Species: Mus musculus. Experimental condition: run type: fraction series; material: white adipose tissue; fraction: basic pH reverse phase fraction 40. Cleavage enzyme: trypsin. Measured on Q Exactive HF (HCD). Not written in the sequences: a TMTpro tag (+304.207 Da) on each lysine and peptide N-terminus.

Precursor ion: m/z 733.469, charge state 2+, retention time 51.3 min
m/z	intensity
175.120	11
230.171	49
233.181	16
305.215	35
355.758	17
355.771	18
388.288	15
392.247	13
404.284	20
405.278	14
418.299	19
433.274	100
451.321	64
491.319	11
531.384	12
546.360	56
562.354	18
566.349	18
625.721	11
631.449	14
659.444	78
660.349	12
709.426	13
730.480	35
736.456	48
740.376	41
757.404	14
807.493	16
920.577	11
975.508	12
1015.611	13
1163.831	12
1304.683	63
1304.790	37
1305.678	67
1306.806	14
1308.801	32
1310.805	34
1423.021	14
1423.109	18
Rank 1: QLLAGLDK
Est. probability: 98%
Lower-ranked matches: none found
Formula: C54[13C]14H118N12[15N]4O18 | Monoisotopic mass: 1464.9161 Da | Matched intensity: 45% | Backbone bonds with an ion: 6 of 7 | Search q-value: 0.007 | Species: Mus musculus
Interpreted peaks:
  433.274 b1
  659.444 b3
  451.321 y1
  546.360 b2
  736.456 y4
  730.480 b4
  305.215 intact tag
  566.349 y2
  807.493 y5
  631.449 a3
  405.278 a1
  1015.611 b7
  920.577 y6